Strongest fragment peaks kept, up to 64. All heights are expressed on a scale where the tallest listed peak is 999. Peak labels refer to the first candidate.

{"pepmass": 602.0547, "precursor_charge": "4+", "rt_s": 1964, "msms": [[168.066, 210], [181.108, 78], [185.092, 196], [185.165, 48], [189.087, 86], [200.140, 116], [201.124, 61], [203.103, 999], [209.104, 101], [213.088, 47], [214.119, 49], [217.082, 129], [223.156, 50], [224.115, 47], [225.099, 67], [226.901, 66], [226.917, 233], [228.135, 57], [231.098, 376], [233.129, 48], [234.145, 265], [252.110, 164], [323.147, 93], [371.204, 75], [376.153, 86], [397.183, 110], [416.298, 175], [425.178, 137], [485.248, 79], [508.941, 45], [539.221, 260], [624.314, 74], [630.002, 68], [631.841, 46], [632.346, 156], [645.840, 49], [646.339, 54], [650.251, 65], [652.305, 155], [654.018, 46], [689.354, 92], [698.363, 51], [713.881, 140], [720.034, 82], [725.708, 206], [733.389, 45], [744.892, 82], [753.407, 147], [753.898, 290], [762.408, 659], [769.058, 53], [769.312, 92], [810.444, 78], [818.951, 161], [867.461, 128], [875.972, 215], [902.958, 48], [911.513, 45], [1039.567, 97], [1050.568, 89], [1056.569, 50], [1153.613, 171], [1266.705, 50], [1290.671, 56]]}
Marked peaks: 181.11 [internal AH-CO], 189.09 [internal ES-CO], 200.14 [internal NL-CO], 203.10 [a2], 209.10 [internal AH], 213.09 [b2-H2O], 217.08 [internal ES], 224.12 [internal HN-CO], 225.10 [internal HS], 228.14 [internal NL], 231.10 [b2], 234.15 [y2], 252.11 [internal HN], 323.15 [internal AHN], 371.20 [y3], 376.15 [b7-H2O 2+], 425.18 [internal SEAH], 485.25 [y4], 630.00 [y16 3+], 632.35 [y11 2+], 713.88 [y12 2+], 725.71 [y19 3+], 753.41 [y13-H2O 2+], 753.90 [y13-NH3 2+], 762.41 [y13 2+], 769.31 [b7], 810.44 [y14-NH3 2+], 818.95 [y14 2+], 867.46 [y15-NH3 2+], 875.97 [y15 2+], 1050.57 [y9]
Proposed sequence: TESEAHNLPYGRPQVLQNHSK, probability 99%
Molecular formula: C103H161N33O34
Theoretical neutral mass: 2404.1884 Da
Precursor neutral mass: 2404.190 Da
Order not fixed by the main ion series: T1-E2, S3-A5, G11-R12, P13-Q17, S20-K21

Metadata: Digestion of the proteins employed trypsin. The mass spectrometer used was Orbitrap Exploris 480, with HCD as the fragmentation method.